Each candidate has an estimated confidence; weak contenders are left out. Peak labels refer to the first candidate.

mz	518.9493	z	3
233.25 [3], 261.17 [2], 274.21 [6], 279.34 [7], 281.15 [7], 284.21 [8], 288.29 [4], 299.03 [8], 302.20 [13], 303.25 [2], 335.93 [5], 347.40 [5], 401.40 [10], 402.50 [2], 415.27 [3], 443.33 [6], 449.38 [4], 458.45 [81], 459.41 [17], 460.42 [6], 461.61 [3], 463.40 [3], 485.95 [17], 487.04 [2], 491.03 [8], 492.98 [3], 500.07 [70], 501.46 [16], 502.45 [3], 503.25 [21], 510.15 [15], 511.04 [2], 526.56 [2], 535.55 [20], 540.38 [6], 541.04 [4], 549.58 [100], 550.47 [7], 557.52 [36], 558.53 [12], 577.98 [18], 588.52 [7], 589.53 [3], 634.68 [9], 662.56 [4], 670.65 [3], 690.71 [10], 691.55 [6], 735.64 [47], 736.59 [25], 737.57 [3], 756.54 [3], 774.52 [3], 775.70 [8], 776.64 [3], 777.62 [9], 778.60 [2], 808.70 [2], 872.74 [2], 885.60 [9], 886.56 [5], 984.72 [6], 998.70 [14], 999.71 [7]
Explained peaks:
- y2, 288.29
- y3, 401.40
- y4, 458.45
- y5, 557.52
- y5(2+), 279.34
- y6, 670.65
- b7, 756.54
- b8, 885.60
- b8(2+), 443.33
- b9, 998.70
- b9(2+), 500.07
- b10(2+), 549.58
- b11(2+), 577.98
- b12(2+), 634.68
- y3 isotope, 402.50
- y4 isotope, 459.41
- y5 isotope, 558.53
- b8 isotope, 886.56
- b9 isotope, 999.71
Leading candidate: GDHLGFEEIVGILR
ID confidence: firm, 99%
Modified residues: none
Elemental formula: C70H111N19O21
Precursor error: +3.8 ppm
Matched intensity: 55%
Cleavages seen: 6 of 13
Order taken from the database: G1-E7, L13-R14

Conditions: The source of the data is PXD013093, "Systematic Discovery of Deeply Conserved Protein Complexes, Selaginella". The sample under study is from Selaginella moellendorffii. The peptides result from digestion with trypsin. Instrument used: Orbitrap Fusion Lumos. Fragment masses are of low resolution, good to about 0.5 m/z.